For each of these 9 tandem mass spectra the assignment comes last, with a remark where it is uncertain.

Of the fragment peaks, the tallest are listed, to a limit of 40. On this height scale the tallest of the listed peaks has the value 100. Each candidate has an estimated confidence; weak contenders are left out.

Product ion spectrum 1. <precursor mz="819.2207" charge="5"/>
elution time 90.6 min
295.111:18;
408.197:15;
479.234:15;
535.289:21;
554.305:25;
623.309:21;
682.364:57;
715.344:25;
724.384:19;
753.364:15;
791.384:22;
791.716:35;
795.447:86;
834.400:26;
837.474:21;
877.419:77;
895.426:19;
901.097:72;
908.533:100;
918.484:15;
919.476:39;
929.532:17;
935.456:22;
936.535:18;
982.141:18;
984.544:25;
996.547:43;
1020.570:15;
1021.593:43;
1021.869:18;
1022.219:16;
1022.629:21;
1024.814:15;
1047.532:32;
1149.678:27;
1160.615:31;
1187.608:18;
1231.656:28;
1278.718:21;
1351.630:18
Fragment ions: y4 554.305 | b16^3+ 623.309 | y5 682.364 | b18^3+ 715.344 | b6 724.384 | b20^3+ 791.384 | b20^3+ isotope 791.716 | y6 795.447 | b21^3+ 834.400 | b7 837.474 | b22^3+ 877.419 | b23^3+ 901.097 | y7 908.533 | y15^2+ 918.484 | b8 936.535 | y9 1149.678 | y10 1278.718
Hits:
* K[+14.0157]PC[+57.0215]PVQIVLAHEDDHNFELDEEALEQILLQEHIR, 0.35

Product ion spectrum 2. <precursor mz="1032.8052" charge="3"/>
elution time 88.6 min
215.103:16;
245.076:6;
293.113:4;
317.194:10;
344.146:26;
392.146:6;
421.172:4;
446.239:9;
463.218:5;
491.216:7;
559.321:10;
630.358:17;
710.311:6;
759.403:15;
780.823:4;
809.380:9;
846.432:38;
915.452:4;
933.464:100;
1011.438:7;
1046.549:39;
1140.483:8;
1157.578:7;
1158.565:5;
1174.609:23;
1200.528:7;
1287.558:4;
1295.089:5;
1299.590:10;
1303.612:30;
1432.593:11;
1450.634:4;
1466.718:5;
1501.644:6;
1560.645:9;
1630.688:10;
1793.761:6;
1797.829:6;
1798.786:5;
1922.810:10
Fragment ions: b2 215.103 | int DE 245.076 | int EY 293.113 | y3 317.194 | b3 344.146 | int DEF 392.146 | int YEQ 421.172 | y4 446.239 | a4 463.218 | b4 491.216 | y5 559.321 | y6 630.358 | int PLC[+71.0371]GHM 710.311 | y7 759.403 | y8 846.432 | y9-H2O 915.452 | y9 933.464 | y10 1046.549 | y11-NH3 1157.578 | y11 1174.609 | b10 1200.528 | y23-NH3^2+ 1295.089 | b11 1299.590 | y23^2+ 1303.612 | y13 1466.718 | b13 1501.644 | b14 1630.688 | b15 1793.761 | y16 1797.829 | b16 1922.810
Hits:
* VDEFPLC[+71.0371]GHMVSDEYEQLSSEALEAAR, 0.70

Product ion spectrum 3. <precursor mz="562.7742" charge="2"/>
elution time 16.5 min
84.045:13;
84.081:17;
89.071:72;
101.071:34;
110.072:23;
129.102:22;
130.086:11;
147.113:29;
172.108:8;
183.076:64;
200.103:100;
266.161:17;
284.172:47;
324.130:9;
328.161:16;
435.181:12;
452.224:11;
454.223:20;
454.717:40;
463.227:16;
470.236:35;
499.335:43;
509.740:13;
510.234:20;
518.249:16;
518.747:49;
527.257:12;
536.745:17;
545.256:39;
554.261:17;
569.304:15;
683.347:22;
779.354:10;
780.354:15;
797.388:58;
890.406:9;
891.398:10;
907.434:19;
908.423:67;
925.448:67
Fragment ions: immonium Q-NH3 84.045 | immonium K-NH3 84.081 | immonium Q 101.071 | immonium H 110.072 | y1-H2O 129.102 | y1-NH3 130.086 | y1 147.113 | a2 172.108 | b2-NH3 183.076 | b2 200.103 | y2-H2O 266.161 | y2 284.172 | int E[+57.0215]H 324.130 | b3 328.161 | y3-H2O 452.224 | y7-H2O^2+ 454.223 | y7-NH3^2+ 454.717 | y7^2+ 463.227 | y3 470.236 | y8-H2O^2+ 518.249 | y8-NH3^2+ 518.747 | y8^2+ 527.257 | precursor-NH3^2+ 554.261 | y4 569.304 | y5 683.347 | y6 797.388 | y7-H2O 907.434 | y7-NH3 908.423 | y7 925.448
Hits:
* AQQNNVE[+57.0215]HK, 0.75

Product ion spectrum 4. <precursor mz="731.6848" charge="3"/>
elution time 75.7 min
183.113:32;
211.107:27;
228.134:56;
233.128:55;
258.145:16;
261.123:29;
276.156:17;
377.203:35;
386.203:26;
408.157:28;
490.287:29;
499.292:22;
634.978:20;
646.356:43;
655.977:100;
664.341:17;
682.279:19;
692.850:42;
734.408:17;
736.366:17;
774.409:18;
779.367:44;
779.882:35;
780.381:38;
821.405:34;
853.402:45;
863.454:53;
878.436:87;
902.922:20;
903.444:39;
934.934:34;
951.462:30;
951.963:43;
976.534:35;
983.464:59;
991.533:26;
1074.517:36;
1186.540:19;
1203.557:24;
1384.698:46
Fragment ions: b2-NH3 211.107 | b2 228.134 | y2-H2O 258.145 | y2 276.156 | y3 377.203 | int PYM[+15.9949] 408.157 | y4 490.287 | y16^3+ 655.977 | y11^2+ 692.850 | y6 734.408 | y12^2+ 736.366 | y13^2+ 779.882 | y13^2+ isotope 780.381 | y14-CH4SO^2+ 821.405 | y14^2+ 853.402 | y7 863.454 | y15^2+ 934.934 | y16-CH4SO^2+ 951.462 | y16-CH4SO^2+ isotope 951.963 | y8 976.534 | y16^2+ 983.464 | y11 1384.698
Hits:
* INPYM[+15.9949]SSPC[+71.0371]HIEMILTEK, 0.70

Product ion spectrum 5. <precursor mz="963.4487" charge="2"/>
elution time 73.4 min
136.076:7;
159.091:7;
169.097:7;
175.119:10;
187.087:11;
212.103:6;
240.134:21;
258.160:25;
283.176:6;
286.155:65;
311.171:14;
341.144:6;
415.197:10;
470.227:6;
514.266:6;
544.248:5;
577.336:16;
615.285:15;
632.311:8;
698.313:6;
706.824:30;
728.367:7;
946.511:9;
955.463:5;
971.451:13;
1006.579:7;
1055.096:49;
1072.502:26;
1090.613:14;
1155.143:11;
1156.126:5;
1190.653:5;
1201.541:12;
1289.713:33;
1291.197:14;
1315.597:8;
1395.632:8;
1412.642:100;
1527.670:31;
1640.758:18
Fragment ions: immonium W 159.091 | y1 175.119 | int PN 212.103 | a2 258.160 | b2 286.155 | int PNE 341.144 | int WLD 415.197 | b4 514.266 | y5 544.248 | y6 615.285 | y13-NH3^2+ 698.313 | y13^2+ 706.824 | y7 728.367 | y9 971.451 | y10 1072.502 | y11 1201.541 | y12 1315.597 | y13 1412.642 | y14 1527.670 | y15 1640.758
Hits:
* VWLDPNETNEIAN[-17.0265]ANSR, 0.35
* VWLDPNETNEIANAN[-17.0265]SR, 0.35
The doubt is over which residue is modified.

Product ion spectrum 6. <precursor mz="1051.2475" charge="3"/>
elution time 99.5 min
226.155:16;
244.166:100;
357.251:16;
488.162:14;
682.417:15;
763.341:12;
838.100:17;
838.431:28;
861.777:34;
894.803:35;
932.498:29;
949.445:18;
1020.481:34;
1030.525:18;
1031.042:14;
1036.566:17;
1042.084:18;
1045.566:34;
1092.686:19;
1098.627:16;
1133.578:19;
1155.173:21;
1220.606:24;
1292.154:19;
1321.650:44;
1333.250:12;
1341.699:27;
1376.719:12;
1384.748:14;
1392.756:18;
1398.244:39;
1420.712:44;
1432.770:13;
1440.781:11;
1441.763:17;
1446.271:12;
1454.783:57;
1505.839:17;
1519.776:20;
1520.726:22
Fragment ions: none
Hits: no reliable match

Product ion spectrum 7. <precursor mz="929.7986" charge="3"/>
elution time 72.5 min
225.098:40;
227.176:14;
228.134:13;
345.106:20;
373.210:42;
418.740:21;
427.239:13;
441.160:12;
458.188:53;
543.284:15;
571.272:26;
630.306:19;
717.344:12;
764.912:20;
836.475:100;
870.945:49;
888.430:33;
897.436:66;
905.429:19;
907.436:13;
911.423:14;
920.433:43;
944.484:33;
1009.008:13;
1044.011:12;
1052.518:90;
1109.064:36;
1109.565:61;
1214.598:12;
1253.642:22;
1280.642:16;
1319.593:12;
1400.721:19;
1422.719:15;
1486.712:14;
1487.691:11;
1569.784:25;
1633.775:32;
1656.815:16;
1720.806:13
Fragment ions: int LI 227.176 | b2 228.134 | int NDD 345.106 | y7^2+ 418.740 | b4-NH3 441.160 | b4 458.188 | b5 571.272 | y13^2+ 764.912 | y7 836.475 | y15^2+ 870.945 | y16^2+ 944.484 | y17^2+ 1009.008 | y18-NH3^2+ 1044.011 | y18^2+ 1052.518 | y19^2+ 1109.064 | y19^2+ isotope 1109.565 | y21-NH3^2+ 1214.598 | y11 1253.642 | y22^2+ 1280.642 | y12 1400.721
Hits:
* INDDLISEFPDKFGSC[+71.0371]VPHTTRPK, 0.35

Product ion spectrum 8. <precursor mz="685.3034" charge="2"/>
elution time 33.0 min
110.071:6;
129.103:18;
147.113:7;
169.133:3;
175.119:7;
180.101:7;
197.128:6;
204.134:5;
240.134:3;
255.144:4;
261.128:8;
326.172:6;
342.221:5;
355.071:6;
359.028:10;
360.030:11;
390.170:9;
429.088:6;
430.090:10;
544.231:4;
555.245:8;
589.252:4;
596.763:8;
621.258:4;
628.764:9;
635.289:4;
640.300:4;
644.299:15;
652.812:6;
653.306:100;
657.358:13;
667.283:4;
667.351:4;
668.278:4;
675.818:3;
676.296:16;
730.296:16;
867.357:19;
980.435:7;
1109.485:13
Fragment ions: immonium H 110.071 | y1-H2O 129.103 | y1 147.113 | b2-CH4SO 197.128 | y2 204.134 | b2 261.128 | b3-CH4SO 326.172 | b3 390.170 | y11^2+ 555.245 | y12-CH4SO^2+ 596.763 | y12^2+ 628.764 | precursor-CH4SO^2+ 653.306 | precursor-H2O^2+ 676.296 | y8 730.296 | y9 867.357 | y10 980.435 | y11 1109.485
Hits:
* LM[+15.9949]ELHGEGSSSGK + a sodium ion in place of a proton (+21.982 Da) (site open), 0.90

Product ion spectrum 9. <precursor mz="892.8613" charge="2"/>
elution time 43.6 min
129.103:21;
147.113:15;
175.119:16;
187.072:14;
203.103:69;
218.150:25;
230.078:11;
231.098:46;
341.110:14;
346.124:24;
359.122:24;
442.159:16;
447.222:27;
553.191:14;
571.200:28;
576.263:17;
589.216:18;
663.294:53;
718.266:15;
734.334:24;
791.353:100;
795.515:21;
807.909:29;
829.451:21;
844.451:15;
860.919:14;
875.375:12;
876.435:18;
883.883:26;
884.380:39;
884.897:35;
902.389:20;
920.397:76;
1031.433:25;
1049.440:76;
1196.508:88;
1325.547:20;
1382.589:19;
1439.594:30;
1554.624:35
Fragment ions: y1-H2O 129.103 | y1 147.113 | int GE 187.072 | a2 203.103 | y2 218.150 | int NN[+0.9840] 230.078 | b2 231.098 | int ENN[+0.9840]-H2O 341.110 | b3 346.124 | int ENN[+0.9840] 359.122 | b5-H2O 442.159 | y4 447.222 | b6-H2O 571.200 | y5 576.263 | b6 589.216 | y6 663.294 | b7-H2O 718.266 | y7 734.334 | y8 791.353 | y9-H2O 902.389 | y9 920.397 | y10-H2O 1031.433 | y10 1049.440 | y11 1196.508 | y12 1325.547 | y14 1439.594 | y15 1554.624
Hits:
* TEDGGEFEEGASENN[+0.9840]AK, 0.75
* TEDGGEFEEGASEN[+0.9840]NAK, 0.25
The doubt is over which residue is modified.

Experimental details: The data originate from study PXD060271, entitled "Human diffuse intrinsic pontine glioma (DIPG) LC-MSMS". organism=Homo sapiens. Recorded for this sample: material: cells; extract: anti-Flag immunoprecipitation. The protein sample was treated with trypsin for digestion. The fragmentation method was HCD, and the measurements were made on Q Exactive HF.